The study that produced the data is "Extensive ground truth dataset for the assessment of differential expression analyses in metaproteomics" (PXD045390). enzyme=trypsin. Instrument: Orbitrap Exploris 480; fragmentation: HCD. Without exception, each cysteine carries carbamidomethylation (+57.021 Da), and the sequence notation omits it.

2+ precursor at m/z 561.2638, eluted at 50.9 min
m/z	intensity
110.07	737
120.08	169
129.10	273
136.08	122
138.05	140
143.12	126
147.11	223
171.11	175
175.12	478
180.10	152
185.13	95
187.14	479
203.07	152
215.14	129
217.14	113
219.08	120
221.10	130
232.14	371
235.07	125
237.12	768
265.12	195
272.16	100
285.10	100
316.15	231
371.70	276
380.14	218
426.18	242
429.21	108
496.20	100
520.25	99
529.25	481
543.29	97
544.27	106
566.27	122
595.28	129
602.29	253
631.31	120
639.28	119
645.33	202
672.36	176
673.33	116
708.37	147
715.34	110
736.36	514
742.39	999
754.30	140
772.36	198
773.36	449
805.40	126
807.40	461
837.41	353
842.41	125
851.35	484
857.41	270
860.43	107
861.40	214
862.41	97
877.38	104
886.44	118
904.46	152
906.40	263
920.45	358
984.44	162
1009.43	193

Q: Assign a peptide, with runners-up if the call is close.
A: TYDPGGEIGGR
Match confidence: firm, 99%

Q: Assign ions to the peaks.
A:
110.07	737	unknown
120.08	169	unknown
129.10	273	unknown
136.08	122	imm Y
138.05	140	unknown
143.12	126	unknown
147.11	223	unknown
171.11	175	unknown
175.12	478	y1
180.10	152	unknown
185.13	95	unknown
187.14	479	unknown
203.07	152	unknown
215.14	129	unknown
217.14	113	unknown
219.08	120	unknown
221.10	130	unknown
232.14	371	y2
235.07	125	unknown
237.12	768	a2
265.12	195	b2
272.16	100	unknown
285.10	100	unknown
316.15	231	unknown
371.70	276	y8^2
380.14	218	b3
426.18	242	unknown
429.21	108	y9^2
496.20	100	unknown
520.25	99	unknown
529.25	481	unknown
543.29	97	unknown
544.27	106	unknown
566.27	122	unknown
595.28	129	unknown
602.29	253	unknown
631.31	120	unknown
639.28	119	unknown
645.33	202	y7
672.36	176	unknown
673.33	116	unknown
708.37	147	unknown
715.34	110	unknown
736.36	514	unknown
742.39	999	y8
754.30	140	unknown
772.36	198	unknown
773.36	449	unknown
805.40	126	unknown
807.40	461	unknown
837.41	353	unknown
842.41	125	unknown
851.35	484	unknown
857.41	270	y9
860.43	107	unknown
861.40	214	unknown
862.41	97	unknown
877.38	104	unknown
886.44	118	unknown
904.46	152	unknown
906.40	263	unknown
920.45	358	unknown
984.44	162	unknown
1009.43	193	unknown
Probable co-eluting peptide: IGTPDDYADR (2+), giving b2 171.11, b3 272.16, y5 639.28, y6 754.30, y7 851.35, y9 1009.43